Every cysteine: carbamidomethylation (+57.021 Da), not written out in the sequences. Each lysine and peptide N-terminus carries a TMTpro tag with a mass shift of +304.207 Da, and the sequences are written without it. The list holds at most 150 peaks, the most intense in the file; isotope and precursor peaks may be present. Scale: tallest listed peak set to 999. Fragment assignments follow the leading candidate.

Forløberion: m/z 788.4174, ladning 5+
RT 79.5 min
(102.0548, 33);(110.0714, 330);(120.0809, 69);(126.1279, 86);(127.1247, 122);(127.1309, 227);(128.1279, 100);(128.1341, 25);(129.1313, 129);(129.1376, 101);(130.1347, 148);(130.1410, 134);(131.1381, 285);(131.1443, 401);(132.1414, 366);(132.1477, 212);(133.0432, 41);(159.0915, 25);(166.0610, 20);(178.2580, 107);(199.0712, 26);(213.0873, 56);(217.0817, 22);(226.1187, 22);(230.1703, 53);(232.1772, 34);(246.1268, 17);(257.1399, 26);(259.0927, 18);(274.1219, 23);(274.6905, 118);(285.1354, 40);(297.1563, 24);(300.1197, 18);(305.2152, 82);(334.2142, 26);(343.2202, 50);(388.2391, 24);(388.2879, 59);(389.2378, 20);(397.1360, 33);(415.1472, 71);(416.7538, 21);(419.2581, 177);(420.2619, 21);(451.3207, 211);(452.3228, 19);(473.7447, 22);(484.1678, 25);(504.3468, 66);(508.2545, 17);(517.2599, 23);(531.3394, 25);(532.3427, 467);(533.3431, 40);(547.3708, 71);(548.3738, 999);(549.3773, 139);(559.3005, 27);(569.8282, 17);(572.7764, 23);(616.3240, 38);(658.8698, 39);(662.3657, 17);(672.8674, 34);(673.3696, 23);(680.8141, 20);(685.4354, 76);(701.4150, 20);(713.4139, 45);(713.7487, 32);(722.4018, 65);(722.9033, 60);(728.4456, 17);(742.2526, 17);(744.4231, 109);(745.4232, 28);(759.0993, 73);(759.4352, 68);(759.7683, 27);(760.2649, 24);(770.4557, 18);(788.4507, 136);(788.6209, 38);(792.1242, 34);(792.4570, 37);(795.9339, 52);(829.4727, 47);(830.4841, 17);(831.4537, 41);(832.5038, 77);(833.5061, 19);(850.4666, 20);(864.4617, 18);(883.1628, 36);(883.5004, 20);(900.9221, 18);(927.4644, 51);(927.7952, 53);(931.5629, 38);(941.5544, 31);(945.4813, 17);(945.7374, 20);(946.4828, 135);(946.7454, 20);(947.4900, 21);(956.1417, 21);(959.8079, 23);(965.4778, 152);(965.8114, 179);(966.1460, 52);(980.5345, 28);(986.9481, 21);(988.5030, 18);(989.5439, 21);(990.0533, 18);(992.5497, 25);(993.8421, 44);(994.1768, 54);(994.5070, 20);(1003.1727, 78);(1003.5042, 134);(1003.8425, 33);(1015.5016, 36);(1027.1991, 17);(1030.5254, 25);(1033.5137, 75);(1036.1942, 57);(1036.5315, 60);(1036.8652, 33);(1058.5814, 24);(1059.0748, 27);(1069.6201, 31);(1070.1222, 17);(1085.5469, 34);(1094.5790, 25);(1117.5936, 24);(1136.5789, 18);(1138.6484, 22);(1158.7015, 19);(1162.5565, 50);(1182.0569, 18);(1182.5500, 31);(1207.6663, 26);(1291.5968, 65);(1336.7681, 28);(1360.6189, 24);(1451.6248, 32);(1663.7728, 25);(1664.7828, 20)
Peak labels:
451.32  y1 +K
548.37  y2 +P
274.69  y2 2+
685.44  y3 +H
343.22  y3 2+
832.50  y4 +F
416.75  y4 2+
931.56  y5 +V
1158.70  y7 +NI
1069.62  y13 2+
713.41  y13 3+
759.10  y14 3+ +H
792.12  y15 3+ +V
883.16  y17 3+ +CL
419.26  b1 +N
532.34  b2 +L
744.42  b4 +PD
831.45  b5 +S
946.48  b6 +D
1033.51  b7 +S
1162.56  b8 +E
1291.60  b9 +E
1451.62  b10 +C
1663.77  b12 +LV
900.92  b13 2+ +H
986.95  b15 2+ +GD
927.46  b19 3+
965.48  b20 3+ +N
1003.17  b21 3+ +I
1036.19  b22 3+ +V
1015.50  b7-H2O
504.35  a2
199.07  SE-H2O internal
213.09  PD internal
217.08  SE internal
246.13  CL-CO internal
257.14  FH-CO internal
259.09  EE internal
274.12  CL internal
285.14  FH internal
300.12  PDS internal
415.15  PDSD internal
102.05  imm. E
110.07  imm. H
120.08  imm. F
133.04  imm. C(cam)
305.22  cleaved tag
126.13  reporter
127.12  reporter
127.13  reporter
128.13  reporter
128.13  reporter
129.13  reporter
129.14  reporter
130.13  reporter
130.14  reporter
131.14  reporter
131.14  reporter
132.14  reporter
132.15  reporter
420.26  b1 isotope
452.32  y1 isotope
533.34  b2 isotope
549.38  y2 isotope
713.75  y13 3+ isotope
745.42  b4 isotope
759.44  y14 3+ isotope
759.77  y14 3+ 2nd isotope
792.46  y15 3+ isotope
833.51  y4 isotope
883.50  y17 3+ isotope
927.80  b19 3+ isotope
947.49  b6 isotope
965.81  b20 3+ isotope
966.15  b20 3+ 2nd isotope
1003.50  b21 3+ isotope
1003.84  b21 3+ 2nd isotope
1036.53  b22 3+ isotope
1036.87  b22 3+ 2nd isotope
1070.12  y13 2+ isotope
1664.78  b12 isotope
Likeliest peptide: NLPDSDSEECLVHGDFKLDNIVFHPK
Est. probability: 0.99
PTMs: only the fixed ones
Elemental formula: C157[13C]21H276N38[15N]6O53S
Error: +0.1 ppm
Cleavages seen: 20 of 25
Species: Mus musculus
Residues the ladder does not order: P3-D4, G14-D15, F16-D19

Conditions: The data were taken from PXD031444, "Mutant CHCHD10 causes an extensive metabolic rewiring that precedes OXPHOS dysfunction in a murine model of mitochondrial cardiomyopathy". The sample originates from Mus musculus. Sample details: material: heart. The peptides come from proteins digested with trypsin. The spectra come from Orbitrap Fusion Lumos, and fragmentation was by HCD.